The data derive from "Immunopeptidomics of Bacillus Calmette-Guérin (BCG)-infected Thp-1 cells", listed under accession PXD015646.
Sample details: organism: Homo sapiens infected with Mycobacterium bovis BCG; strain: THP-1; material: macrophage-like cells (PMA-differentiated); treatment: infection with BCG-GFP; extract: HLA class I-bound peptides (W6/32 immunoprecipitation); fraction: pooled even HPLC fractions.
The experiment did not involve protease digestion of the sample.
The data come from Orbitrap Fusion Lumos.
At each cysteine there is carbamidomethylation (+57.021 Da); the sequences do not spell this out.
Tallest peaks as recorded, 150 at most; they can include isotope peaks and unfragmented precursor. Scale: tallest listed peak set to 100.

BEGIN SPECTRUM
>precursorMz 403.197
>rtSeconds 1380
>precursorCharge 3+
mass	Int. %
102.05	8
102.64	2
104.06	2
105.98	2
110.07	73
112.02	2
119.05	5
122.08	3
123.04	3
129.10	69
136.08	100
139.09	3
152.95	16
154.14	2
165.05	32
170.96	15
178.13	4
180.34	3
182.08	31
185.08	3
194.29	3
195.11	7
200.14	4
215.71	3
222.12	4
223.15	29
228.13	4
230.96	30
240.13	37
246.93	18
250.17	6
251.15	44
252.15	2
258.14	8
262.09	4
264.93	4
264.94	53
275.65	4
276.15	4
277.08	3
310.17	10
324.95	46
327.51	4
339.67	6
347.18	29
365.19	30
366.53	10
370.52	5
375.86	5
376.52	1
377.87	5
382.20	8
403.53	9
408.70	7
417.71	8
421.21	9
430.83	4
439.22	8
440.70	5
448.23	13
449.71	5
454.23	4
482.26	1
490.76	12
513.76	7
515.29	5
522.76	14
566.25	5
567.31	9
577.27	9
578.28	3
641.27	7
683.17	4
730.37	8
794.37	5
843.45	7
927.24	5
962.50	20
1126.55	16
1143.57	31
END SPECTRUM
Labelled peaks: 136.08 = Y immonium | 110.07 = H immonium | 251.15 = b2 | 182.08 = y1 | 365.19 = b3 | 347.18 = b3-H2O | 223.15 = a2 | 962.50 = b8-CH4SO | 448.23 = b4-CH4SO | 310.17 = y2 | 577.27 = b5-CH4SO | 567.31 = y4 | 421.21 = y3-H2O | 102.05 = E immonium | 439.22 = y3 | 641.27 = b5 | 513.76 = b8²⁺ | 339.67 = y5-H2O²⁺ | 449.71 = b7²⁺ | 440.70 = b7-H2O²⁺ | 275.65 = y4-NH3²⁺ | 578.28 = b5-CH4SO 13C | 252.15 = b2 13C
Plausible peptides:
1. HLNM(+15.99)EKEKY (prob. 99%)
Molecular formula: C52H82N14O17S
Bond coverage: 6 of 8
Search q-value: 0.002
Source protein: Probable JmjC domain-containing histone demethylation protein 2C (JMJD1C, Q15652)
Order taken from the database: H1-L2, M4-E5